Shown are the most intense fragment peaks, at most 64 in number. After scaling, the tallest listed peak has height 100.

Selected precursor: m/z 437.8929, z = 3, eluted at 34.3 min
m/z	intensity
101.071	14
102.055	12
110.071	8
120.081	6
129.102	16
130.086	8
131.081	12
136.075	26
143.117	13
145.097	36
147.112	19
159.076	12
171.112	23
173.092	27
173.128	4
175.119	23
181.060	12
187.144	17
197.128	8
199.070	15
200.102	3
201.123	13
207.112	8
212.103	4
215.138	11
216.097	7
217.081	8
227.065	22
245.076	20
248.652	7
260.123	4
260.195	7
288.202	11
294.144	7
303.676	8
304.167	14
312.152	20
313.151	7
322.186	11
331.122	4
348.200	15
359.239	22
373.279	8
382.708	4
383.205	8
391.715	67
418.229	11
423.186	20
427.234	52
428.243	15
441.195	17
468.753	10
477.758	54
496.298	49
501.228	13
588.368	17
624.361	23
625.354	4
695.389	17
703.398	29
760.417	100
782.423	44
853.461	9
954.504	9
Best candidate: EDITASAQHALR
Estimated probability: 99%
Other contenders: none close
Monoisotopic mass: 1310.6579 Da | Mass error: -0.8 ppm | Matched intensity: 62% | Bonds covered: 10 of 11 | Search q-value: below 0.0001
What each peak is:
- 391.72: y7 2+
- 477.76: y9 2+
- 427.23: y8 2+
- 496.30: y4
- 782.42: y7
- 145.10: internal-TA-CO
- 173.09: internal-TA
- 624.36: y5
- 175.12: y1
- 359.24: y3
- 227.07: b2-H2O
- 245.08: b2
- 187.14: internal-IT-CO
- 695.39: y6
- 441.20: b4-H2O
- 348.20: y6 2+
- 304.17: y5-NH3 2+
- 101.07: imm(Q)
- 159.08: internal-AS
- 102.06: a1
- 131.08: internal-AS-CO
- 288.20: y2
- 215.14: internal-IT
- 322.19: internal-HAL
- 418.23: y8-H2O 2+
- 468.75: y9-H2O 2+
- 853.46: y8
- 954.50: y9
- 197.13: internal-IT-H2O
- 383.21: y7-NH3 2+
- 217.08: a2
- 110.07: imm(H)
- 248.65: y4 2+
- 260.12: internal-TAS
- 382.71: y7-H2O 2+
- 200.10: internal-AQ

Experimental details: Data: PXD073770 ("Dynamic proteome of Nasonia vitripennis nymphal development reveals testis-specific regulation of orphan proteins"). Organism(s): Nasonia vitripennis. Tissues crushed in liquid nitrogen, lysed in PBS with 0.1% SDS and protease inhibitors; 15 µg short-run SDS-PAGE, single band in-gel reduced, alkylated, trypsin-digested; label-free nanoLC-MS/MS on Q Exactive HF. The proteins had been digested by trypsin. Data acquired on Q Exactive HF.